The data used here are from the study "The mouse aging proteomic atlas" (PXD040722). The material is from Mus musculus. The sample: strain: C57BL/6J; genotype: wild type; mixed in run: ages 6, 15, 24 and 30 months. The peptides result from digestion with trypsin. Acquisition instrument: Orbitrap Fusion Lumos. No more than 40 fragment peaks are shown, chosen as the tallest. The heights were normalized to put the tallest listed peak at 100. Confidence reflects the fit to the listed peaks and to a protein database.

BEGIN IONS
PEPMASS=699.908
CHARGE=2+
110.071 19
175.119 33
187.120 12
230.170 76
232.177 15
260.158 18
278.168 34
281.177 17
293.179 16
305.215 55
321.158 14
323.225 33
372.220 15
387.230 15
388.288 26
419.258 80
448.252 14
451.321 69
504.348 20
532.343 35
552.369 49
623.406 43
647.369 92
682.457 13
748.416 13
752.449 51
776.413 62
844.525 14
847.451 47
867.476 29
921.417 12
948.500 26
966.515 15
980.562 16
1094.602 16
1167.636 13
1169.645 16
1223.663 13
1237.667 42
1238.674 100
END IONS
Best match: [+304.2071]-NIDEATK[+304.2071], probability 99%
PTMs: a TMTpro tag on the N-terminus and a TMTpro tag on K7
Formula: C48[13C]14H105N11[15N]4O20
Intensity explained: 53%
Protein match: Glycylpeptide N-tetradecanoyltransferase 2 (Nmt2, O70311)
Residues: 141-147
Precursor neutral mass: 1397.801 Da
Order not fixed by the main ion series: none
Peak annotations:
cleaved tag: 305.215
b1: 419.258
y1: 451.321
a2: 504.348
b2: 532.343
y2: 552.369
y3: 623.406
b3: 647.369
a4: 748.416
y4: 752.449
b4: 776.413
b5: 847.451
y5: 867.476
b6: 948.500
y6: 980.562